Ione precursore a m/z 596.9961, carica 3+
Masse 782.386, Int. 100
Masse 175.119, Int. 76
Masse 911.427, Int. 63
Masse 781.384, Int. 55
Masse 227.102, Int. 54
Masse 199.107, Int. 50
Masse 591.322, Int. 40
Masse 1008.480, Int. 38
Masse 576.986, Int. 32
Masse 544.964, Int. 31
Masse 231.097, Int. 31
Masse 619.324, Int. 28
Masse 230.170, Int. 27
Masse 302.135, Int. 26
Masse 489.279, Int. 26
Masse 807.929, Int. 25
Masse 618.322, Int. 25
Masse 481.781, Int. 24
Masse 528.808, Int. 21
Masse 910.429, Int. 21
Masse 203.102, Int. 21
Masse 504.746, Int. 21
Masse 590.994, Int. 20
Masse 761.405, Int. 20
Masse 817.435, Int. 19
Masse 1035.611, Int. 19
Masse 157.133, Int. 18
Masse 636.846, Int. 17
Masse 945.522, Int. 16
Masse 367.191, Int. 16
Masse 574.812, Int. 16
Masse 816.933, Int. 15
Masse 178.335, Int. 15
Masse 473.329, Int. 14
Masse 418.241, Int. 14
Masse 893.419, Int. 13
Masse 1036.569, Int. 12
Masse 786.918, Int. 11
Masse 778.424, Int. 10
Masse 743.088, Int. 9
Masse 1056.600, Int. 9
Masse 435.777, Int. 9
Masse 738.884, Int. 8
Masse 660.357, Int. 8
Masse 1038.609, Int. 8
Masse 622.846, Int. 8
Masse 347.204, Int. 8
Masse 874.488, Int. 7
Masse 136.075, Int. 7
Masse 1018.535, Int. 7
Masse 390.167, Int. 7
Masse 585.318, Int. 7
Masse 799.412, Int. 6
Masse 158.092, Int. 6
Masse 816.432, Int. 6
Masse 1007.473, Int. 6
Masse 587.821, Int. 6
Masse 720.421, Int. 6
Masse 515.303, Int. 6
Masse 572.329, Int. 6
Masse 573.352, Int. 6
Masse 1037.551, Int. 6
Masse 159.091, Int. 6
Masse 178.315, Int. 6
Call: (tmt)-K(tmt)GPEADSEWRR
Confidence in the match: secure
Mods: a TMT 6/10/11-plex tag on the N-terminus and a TMT 6/10/11-plex tag on K1 | Monoisotopic mass: 1787.9684 Da | Precursor error: -1.1 ppm | Matched intensity: 23% | Neutral mass: 1787.966 Da
Explained peaks:
y1-NH3: 158.092
immonium W: 159.091
y1: 175.119
cleaved tag: 230.170
y5^2+: 367.191
b4^2+: 435.777
b6^2+: 528.808
b7^2+: 572.329
parent-H2O^3+: 590.994
parent-NH3^3+: 591.322
b8^2+: 636.846
b10^2+: 807.929
b6-H2O: 1038.609
b6: 1056.600

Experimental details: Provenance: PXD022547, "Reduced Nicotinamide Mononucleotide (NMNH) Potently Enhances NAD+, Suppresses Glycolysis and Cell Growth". The sample originates from Homo sapiens. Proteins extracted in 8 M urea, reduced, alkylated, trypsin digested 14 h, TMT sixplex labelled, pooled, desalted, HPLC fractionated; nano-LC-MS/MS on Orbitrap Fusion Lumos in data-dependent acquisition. The sample: material: cultured cells. Proteolytic enzyme: trypsin. Instrument: Orbitrap Fusion Lumos, HCD.